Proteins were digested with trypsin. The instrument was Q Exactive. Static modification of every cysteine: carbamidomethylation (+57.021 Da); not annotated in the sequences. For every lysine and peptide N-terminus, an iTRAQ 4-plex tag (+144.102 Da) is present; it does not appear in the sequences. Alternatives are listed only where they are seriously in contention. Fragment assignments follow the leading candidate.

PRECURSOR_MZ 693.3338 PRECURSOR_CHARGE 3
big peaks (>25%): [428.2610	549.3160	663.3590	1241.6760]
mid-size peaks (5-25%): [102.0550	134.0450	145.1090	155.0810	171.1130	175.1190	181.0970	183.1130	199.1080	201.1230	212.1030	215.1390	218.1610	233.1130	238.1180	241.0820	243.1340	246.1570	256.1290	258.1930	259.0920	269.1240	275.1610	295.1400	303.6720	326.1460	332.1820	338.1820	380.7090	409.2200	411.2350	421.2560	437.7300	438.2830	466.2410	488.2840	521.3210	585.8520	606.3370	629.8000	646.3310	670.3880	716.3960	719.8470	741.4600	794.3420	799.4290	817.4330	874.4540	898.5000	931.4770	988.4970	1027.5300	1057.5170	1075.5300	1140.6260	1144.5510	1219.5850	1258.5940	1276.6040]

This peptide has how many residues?
21 residues long.

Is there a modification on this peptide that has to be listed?
Modifications to report: none.

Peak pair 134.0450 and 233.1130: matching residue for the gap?
The gap is 99.0680, which matches valine (V), residue mass 99.0684.

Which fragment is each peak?
134.0450 is y1 +D; 233.1130 is y2 +V; 258.1930 is b1 +L; 421.2560 is b2 +Y; 549.3160 is b3 +Q; 606.3370 is b4 +G; 663.3590 is b5 +G; 817.4330 is b7 +PG; 874.4540 is b8 +G; 931.4770 is b9 +G; 988.4970 is b10 +G; 1075.5300 is b11 +S; 1219.5850 is b13 +SG; 1276.6040 is b14 +G; 646.3310 is b5-NH3; 799.4290 is b7-H2O; 1057.5170 is b11-H2O; 1144.5510 is b12-H2O; 1258.5940 is b14-H2O; 521.3210 is a3; 155.0810 is int GP; 171.1130 is int PT-CO; 181.0970 is int PT-H2O; 199.1080 is int PT; 212.1030 is int GGP; 215.1390 is int TI; 238.1180 is int GPT-H2O; 241.0820 is int EE-H2O; 243.1340 is int IE; 256.1290 is int GPT; 259.0920 is int EE; 269.1240 is int GGPG; 326.1460 is int PGGGG; 102.0550 is immonium E; 145.1090 is tag ion

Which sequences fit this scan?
{"LYQGGPGGGGSSGGPTIEEVD": "confident"}

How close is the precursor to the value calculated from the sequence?
Expected m/z 693.3313; deviation +3.6 ppm.